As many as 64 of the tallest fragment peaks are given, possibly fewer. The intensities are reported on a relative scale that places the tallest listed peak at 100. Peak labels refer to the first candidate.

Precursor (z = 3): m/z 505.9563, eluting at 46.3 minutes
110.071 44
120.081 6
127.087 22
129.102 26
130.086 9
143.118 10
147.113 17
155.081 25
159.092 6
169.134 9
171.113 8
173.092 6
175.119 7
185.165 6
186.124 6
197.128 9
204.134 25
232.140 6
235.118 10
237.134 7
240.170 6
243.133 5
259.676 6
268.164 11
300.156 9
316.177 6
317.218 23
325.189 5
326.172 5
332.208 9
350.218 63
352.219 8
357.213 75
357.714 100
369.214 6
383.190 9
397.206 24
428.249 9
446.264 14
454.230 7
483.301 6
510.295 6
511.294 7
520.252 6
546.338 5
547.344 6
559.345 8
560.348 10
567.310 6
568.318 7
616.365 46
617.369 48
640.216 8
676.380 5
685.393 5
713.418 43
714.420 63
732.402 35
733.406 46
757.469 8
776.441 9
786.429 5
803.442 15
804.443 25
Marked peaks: H immonium at 110.071, int(PG-CO) at 127.087, y1-H2O at 129.102, y1-NH3 at 130.086, int(GI-CO) at 143.118, y1 at 147.113, int(PG) at 155.081, int(PV-CO) at 169.134, int(GI) at 171.113, a2 at 185.165, y2-H2O at 186.124, int(PV) at 197.128, y2 at 204.134, int(HP) at 235.118, int(VH) at 237.134, int(IE) at 243.133, int(PGI) at 268.164, int(GIE) at 300.156, y3 at 317.218, int(PVE) at 326.172, b3-H2O at 332.208, b3 at 350.218, y7^2 at 357.213, int(PVEG) at 383.190, int(PGIE) at 397.206, y4-H2O at 428.249, y4 at 446.264, int(PVEGA) at 454.230, int(PGIEL) at 510.295, b5 at 546.338, y5 at 559.345, int(PGIELG) at 567.310, y6 at 616.365, y7 at 713.418, b7 at 732.402, b8 at 803.442
Interpretation: IVHPVEGAPGIELGK
Confidence: high
Calculated mass: 1514.8457 Da
Mass error: +0.9 ppm
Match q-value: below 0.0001
Protein match: Citrate synthase (RAM_43260, A0A9R0P6E0)
Protein's organism: Amycolatopsis mediterranei
Order not shown by the fragments: I1-H3, P4-V5, E6-G7

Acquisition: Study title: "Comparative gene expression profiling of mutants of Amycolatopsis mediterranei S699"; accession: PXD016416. Sample: Amycolatopsis mediterranei S699. Recorded for this sample: material: cells. Digestion of the proteins employed trypsin. Instrument for these spectra: Q Exactive.